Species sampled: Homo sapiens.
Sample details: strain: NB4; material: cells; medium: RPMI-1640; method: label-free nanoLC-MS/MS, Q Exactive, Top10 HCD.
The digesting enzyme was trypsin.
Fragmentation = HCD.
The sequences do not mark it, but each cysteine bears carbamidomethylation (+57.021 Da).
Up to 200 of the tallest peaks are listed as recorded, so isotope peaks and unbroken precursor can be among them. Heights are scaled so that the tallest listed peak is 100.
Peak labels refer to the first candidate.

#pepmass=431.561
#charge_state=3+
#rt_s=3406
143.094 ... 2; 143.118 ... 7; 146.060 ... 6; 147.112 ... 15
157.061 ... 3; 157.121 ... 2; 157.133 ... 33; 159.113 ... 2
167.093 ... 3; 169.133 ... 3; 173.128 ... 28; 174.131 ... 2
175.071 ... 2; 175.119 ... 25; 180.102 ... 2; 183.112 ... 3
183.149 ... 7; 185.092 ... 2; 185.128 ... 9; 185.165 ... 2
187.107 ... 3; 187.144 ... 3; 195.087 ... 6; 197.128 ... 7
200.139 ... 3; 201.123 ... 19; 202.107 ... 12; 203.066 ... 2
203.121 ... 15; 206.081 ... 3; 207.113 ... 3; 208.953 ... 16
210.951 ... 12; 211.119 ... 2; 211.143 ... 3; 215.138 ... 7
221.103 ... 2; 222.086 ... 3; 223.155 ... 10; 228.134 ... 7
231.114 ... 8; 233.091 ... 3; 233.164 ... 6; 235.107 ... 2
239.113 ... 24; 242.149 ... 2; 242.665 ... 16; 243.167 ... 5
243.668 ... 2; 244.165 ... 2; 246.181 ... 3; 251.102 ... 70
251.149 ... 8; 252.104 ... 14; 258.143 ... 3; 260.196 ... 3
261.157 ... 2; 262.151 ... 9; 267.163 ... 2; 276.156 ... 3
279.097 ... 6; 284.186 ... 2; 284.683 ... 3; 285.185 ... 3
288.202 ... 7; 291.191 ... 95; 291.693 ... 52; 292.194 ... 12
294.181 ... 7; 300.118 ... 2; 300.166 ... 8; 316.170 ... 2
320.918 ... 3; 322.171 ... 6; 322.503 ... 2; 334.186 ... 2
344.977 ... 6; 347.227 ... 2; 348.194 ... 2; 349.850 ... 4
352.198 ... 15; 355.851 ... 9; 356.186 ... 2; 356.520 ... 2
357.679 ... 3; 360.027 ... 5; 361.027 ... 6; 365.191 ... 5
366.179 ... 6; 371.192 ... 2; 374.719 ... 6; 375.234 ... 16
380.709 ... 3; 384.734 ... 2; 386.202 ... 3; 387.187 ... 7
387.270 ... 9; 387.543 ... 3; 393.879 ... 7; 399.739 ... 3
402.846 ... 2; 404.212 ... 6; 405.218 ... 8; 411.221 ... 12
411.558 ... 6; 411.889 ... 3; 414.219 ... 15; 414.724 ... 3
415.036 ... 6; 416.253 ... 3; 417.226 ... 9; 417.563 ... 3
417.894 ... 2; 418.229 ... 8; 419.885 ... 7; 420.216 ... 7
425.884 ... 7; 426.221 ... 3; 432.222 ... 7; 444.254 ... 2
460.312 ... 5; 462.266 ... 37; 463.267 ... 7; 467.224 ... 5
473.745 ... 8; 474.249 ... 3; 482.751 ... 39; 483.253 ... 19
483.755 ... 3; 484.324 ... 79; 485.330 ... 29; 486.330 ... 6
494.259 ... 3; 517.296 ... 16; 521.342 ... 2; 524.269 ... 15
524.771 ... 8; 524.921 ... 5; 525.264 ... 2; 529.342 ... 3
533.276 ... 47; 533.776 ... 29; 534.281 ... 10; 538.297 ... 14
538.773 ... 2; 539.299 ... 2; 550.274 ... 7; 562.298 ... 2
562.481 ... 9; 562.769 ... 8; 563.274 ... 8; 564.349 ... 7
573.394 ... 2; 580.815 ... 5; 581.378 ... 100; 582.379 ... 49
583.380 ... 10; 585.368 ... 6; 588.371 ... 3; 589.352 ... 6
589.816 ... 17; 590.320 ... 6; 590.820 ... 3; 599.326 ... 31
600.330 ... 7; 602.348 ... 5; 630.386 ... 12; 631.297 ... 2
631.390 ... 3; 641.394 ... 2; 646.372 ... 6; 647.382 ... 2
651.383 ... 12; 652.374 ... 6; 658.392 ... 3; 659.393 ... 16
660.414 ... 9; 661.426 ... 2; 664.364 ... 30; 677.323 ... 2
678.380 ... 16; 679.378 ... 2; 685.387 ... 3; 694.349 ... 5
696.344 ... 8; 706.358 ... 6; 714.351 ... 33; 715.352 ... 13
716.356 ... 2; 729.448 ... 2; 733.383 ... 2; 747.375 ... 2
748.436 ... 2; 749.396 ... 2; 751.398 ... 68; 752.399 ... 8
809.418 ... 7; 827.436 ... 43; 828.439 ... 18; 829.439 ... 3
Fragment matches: 175.119 -> y1 +R, 262.151 -> y2 +S, 375.234 -> y3 +L, 462.266 -> y4 +S, 599.326 -> y5 +H, 300.166 -> y5^2+, 714.351 -> y6 +D, 357.679 -> y6^2+, 827.436 -> y7 +I, 414.219 -> y7^2+, 482.751 -> y8^2+ +H, 322.171 -> y8^3+, 533.276 -> y9^2+ +T, 355.851 -> y9^3+, 589.816 -> y10^2+ +L, 228.134 -> b2 +[Carbamyl]-AL, 694.349 -> b6, 444.254 -> y4-18, 696.344 -> y6-18, 809.418 -> y7-18, 405.218 -> y7-18^2+, 473.745 -> y8-18^2+, 524.269 -> y9-18^2+, 580.815 -> y10-18^2+, 200.139 -> a2, 425.884 -> parent-17^3+, 334.186 -> int(LTH-18), 352.198 -> int(LTH), 366.179 -> int(HID), 467.224 -> int(THID), 322.503 -> y8^3+ iso1, 356.186 -> y9^3+ iso1, 356.520 -> y9^3+ iso2, 414.724 -> y7^2+ iso1, 426.221 -> parent-17^3+ iso1, 463.267 -> y4 iso1, 474.249 -> y8-18^2+ iso1, 483.253 -> y8^2+ iso1, 483.755 -> y8^2+ iso2, 524.771 -> y9-18^2+ iso1, 533.776 -> y9^2+ iso1, 534.281 -> y9^2+ iso2, 590.320 -> y10^2+ iso1, 590.820 -> y10^2+ iso2, 600.330 -> y5 iso1, 715.352 -> y6 iso1, 716.356 -> y6 iso2, 828.439 -> y7 iso1, 829.439 -> y7 iso2
Putative IDs:
  [Carbamyl]-ALTHIDHSLSR, probability 0.99
Calculated monoisotopic mass: 1291.6633 Da
Intensity explained: 29%
Cleavages seen: 10 of 10
Protein's organism: Homo sapiens